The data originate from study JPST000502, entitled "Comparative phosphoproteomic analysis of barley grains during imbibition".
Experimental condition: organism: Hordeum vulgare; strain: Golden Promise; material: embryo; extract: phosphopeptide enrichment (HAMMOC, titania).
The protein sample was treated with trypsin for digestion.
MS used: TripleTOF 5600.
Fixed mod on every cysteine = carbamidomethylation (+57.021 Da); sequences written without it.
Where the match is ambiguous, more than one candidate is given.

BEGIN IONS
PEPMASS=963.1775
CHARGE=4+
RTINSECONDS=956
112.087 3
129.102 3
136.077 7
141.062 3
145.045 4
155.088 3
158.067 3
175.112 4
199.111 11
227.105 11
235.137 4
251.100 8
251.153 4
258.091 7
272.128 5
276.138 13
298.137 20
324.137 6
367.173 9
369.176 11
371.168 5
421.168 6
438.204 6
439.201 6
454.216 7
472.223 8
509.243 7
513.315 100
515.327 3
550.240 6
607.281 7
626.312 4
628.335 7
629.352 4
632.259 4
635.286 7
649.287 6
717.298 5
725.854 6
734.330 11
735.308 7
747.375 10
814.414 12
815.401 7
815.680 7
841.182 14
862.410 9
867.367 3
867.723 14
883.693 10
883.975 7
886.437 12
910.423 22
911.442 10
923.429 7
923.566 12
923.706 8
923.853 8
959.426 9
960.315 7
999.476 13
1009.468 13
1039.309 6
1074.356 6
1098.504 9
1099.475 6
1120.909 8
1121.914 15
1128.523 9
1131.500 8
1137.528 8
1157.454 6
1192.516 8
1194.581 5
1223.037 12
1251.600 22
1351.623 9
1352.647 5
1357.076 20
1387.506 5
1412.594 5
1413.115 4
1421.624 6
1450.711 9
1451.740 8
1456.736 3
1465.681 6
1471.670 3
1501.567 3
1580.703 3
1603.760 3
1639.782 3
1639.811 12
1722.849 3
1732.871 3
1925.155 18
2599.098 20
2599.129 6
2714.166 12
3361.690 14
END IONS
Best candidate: M[+15.9949]KPCLTYVQGGPGPSGECCN[+0.9840]GVRDLHNQAQSSGDR
Confidence: 0.70
Peak annotations: 112.087 = R-NH3 immonium | 136.077 = Y immonium | 276.138 = b2 | 367.173 = y10+++ | 472.223 = PCLT internal | 550.240 = y10++ | 632.259 = y6-NH3 | 635.286 = PCLTY internal | 649.287 = y6 | 735.308 = y19+++ | 815.680 = y22+++ | 910.423 = b7 | 959.426 = b18-H2O++ | 1009.468 = b8 | 1099.475 = y10 | 1137.528 = b9 | 1194.581 = b10 | 1223.037 = y22++ | 1251.600 = b11 | 1357.076 = y26++ | 1412.594 = y27-NH3++ | 1465.681 = y13-H2O | 1639.782 = y15 | 2599.098 = y24